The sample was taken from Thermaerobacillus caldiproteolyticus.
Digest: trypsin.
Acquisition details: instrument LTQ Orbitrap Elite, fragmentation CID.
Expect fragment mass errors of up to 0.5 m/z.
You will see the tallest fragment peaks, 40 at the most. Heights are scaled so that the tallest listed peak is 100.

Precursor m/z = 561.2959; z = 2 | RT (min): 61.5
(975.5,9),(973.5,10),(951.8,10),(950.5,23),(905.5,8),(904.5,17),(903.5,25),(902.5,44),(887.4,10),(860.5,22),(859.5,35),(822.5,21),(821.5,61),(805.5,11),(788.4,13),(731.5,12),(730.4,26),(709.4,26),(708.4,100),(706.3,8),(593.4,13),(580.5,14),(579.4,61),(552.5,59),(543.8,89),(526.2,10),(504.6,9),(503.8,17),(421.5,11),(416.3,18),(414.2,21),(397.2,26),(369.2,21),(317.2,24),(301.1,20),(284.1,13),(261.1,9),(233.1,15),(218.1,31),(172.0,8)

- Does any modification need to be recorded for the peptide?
  Negative.

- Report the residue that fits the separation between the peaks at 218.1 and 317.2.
  A difference of 99.1 is observed; it matches valine (V), residue mass 99.1.

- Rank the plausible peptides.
  GNELEYVVAK 99%

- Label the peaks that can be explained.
  y2+ = 218.1, y3+ = 317.2, y4+ = 416.3, y5+ = 579.4, y6+ = 708.4, y7+ = 821.5, y8+ = 950.5, b2+ = 172.0, b3+ = 301.1, b4+ = 414.2, b6+ = 706.3, b7+ = 805.5, b9+ = 975.5, b3-NH3+ = 284.1, b4-NH3+ = 397.2, b5-NH3+ = 526.2, b7-NH3+ = 788.4, b8-NH3+ = 887.4, precursor-H2O++ = 552.5, y5+ isotope = 580.5, y6+ isotope = 709.4, y7+ isotope = 822.5